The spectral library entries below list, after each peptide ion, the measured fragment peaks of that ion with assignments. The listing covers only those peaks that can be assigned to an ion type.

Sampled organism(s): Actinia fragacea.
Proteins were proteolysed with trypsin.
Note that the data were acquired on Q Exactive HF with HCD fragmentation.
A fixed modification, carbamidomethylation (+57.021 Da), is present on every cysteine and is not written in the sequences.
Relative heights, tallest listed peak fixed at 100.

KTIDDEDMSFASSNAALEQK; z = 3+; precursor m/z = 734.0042
1) 102.055 = 5% immonium E
2) 104.053 = 13% immonium M
3) 120.081 = 100% immonium F
4) 129.102 = 26% y1-H2O
5) 130.086 = 11% y1-NH3
6) 147.112 = 8% y1
7) 257.160 = 12% y2-H2O
8) 258.144 = 13% y2-NH3
9) 275.170 = 9% y2
10) 386.202 = 17% y3-H2O
11) 404.213 = 12% y3
12) 509.213 = 6% b9-H2O++
13) 517.293 = 12% y4
14) 573.283 = 5% b5
15) 582.745 = 6% b10-H2O++
16) 588.332 = 19% y5
17) 659.371 = 13% y6
18) 702.330 = 6% b6
19) 773.410 = 16% y7
20) 817.351 = 18% b7
21) 860.439 = 18% y8
22) 947.475 = 36% y9
23) 948.384 = 11% b8
24) 1017.416 = 32% b9-H2O
25) 1018.509 = 19% y10
26) 1035.426 = 25% b9
27) 1164.487 = 6% b10-H2O
28) 1182.489 = 11% b10
Match confidence: almost certain

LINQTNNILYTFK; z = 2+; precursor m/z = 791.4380
1) 101.072 = 12% immonium Q
2) 120.081 = 27% immonium F
3) 129.103 = 23% y1-H2O
4) 130.087 = 11% y1-NH3
5) 136.076 = 18% immonium Y
6) 147.113 = 29% y1
7) 199.181 = 100% a2
8) 227.176 = 38% b2
9) 277.155 = 10% y2-NH3
10) 294.182 = 28% y2
11) 341.219 = 16% b3
12) 342.177 = 8% int. NNI
13) 344.156 = 7% int. NQT
14) 356.192 = 5% int. INQ
15) 395.229 = 47% y3
16) 443.227 = 6% int. TNNI
17) 540.281 = 6% y4-H2O
18) 558.292 = 37% y4
19) 612.324 = 4% y10-H2O++
20) 612.826 = 6% y10-H2O++ isotope
21) 671.376 = 41% y5
22) 781.386 = 5% b7-NH3
23) 784.463 = 11% y6
24) 798.407 = 4% b7
25) 898.506 = 10% y7
26) 1012.546 = 21% y8
27) 1096.576 = 4% y9-NH3
28) 1113.593 = 39% y9
29) 1224.622 = 7% y10-NH3
30) 1241.644 = 11% y10
31) 1338.679 = 9% y11-NH3
32) 1355.698 = 24% y11
Match confidence: almost certain